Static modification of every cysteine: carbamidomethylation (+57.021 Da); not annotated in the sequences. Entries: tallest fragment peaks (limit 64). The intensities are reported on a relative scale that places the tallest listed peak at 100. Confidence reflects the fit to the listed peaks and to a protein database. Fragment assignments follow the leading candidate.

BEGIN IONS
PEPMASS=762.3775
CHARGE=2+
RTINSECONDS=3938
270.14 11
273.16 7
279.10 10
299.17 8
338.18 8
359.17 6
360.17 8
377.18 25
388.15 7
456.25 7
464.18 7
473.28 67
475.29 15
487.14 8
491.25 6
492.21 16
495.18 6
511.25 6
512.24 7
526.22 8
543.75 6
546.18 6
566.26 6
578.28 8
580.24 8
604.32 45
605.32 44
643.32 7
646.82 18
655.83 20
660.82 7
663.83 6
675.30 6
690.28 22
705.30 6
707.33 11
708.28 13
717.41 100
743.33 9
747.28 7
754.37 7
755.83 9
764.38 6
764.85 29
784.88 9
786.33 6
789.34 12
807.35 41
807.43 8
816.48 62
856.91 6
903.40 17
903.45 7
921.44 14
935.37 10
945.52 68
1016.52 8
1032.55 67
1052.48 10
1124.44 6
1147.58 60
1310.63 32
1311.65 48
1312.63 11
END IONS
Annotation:
ion	m/z
internal YD	279.10
b3-H2O	359.17
b3	377.18
y4-NH3	456.25
y4	473.28
b4	492.21
internal YDSE	495.18
y5	604.32
y11-H2O++	646.82
y11++	655.83
b6-H2O	690.28
b6	708.28
y6	717.41
b7-H2O	789.34
b7	807.35
y7	816.48
b8-NH3	903.40
y8	945.52
y9	1032.55
y10	1147.58
y11	1310.63
Shortlist:
  NVYDSEVLMGQLR, high, 99%
Modifications: none; Calculated mass: 1522.7450 Da; Precursor error: -3.0 ppm; Intensity explained: 62%; Backbone bonds with an ion: 8 of 12; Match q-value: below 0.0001; Species: Flavobacterium johnsoniae; Observed mass: 1522.740 Da; Stretches of unproven order: N1-V2, G10-R13

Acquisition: The sample material stems from Flavobacterium johnsoniae. Recorded for this sample: medium: CYE medium. Peptides were produced with trypsin as the protease. Note that the instrument was timsTOF Pro.